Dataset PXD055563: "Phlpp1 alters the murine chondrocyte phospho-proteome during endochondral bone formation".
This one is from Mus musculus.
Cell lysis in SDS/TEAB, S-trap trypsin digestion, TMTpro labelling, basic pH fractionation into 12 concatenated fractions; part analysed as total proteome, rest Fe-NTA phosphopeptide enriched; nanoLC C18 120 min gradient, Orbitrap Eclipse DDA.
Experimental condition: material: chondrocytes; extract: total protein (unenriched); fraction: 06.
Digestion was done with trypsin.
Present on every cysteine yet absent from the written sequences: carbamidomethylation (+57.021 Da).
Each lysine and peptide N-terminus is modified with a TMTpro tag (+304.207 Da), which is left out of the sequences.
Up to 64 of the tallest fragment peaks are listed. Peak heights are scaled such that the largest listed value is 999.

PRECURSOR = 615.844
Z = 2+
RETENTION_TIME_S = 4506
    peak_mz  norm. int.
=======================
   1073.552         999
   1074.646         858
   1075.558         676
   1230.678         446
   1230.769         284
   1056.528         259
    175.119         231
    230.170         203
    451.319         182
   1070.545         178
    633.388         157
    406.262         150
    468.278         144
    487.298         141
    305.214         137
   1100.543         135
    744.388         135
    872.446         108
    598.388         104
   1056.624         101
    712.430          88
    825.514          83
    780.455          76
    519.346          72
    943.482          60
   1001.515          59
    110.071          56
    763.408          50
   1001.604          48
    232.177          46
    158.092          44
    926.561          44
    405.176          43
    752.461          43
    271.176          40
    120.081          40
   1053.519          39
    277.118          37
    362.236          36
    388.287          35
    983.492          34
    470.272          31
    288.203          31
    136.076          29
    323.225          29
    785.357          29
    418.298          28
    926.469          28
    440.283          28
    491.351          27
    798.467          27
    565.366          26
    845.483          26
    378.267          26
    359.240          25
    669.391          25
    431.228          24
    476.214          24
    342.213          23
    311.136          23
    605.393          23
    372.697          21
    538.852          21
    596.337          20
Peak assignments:
  120.081 F immonium
  136.076 Y immonium
  158.092 y1-NH3
  175.119 y1
  271.176 y2-NH3
  288.203 y2
  305.214 intact tag
  342.213 y3-NH3
  359.240 y3
  440.283 a1
  468.278 b1
  470.272 y4-NH3
  487.298 y4
  744.388 b3
  763.408 y6
  872.446 b4
  943.482 b5
  1230.678 parent
Shortlist:
1. YFEQALR, firm, 99%
Intensity explained: 24% | Bonds covered: 5 of 6 | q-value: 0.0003 | Protein: Prolyl 3-hydroxylase 2 (P3h2, Q8CG71) | Location: 227-233 | Precursor neutral mass: 1229.673 Da | Order taken from the database: F2-E3